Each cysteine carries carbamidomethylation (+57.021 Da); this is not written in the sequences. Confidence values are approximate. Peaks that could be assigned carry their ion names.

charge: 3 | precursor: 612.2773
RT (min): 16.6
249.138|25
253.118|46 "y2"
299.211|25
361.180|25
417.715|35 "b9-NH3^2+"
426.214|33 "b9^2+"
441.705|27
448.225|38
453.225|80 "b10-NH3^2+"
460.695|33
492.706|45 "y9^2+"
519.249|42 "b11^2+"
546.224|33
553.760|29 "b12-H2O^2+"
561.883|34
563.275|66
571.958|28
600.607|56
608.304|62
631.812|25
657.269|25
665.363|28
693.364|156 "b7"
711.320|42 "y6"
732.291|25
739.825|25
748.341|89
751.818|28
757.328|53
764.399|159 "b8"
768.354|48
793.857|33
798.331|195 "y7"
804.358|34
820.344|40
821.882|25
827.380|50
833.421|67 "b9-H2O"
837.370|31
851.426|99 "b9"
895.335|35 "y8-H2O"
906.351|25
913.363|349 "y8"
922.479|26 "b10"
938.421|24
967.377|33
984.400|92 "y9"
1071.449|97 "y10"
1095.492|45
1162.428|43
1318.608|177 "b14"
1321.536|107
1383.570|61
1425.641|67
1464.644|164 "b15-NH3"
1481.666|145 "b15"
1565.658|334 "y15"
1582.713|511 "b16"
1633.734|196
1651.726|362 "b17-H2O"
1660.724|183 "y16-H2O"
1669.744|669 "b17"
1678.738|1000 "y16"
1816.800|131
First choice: GVITHQGASADSGHYTSF (confidence 0.99)
Molecular formula: C79H115N23O28; Calculated monoisotopic mass: 1833.8282 Da; Error: -9.9 ppm; Share of listed intensity explained: 75%; Backbone bonds with an ion: 12 of 17; Species: Periconia digitata; Measured neutral mass: 1833.810 Da; Termini: one end was not made by the enzyme; Residues the ladder does not order: G1-V2, T4-G7, G13-H14

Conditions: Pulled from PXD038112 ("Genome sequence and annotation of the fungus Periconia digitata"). The sample was obtained from Periconia digitata. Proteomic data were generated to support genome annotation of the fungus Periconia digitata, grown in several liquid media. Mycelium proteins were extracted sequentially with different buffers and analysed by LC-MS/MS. The protein sample was treated with trypsin for digestion. The measurements were made on timsTOF Pro.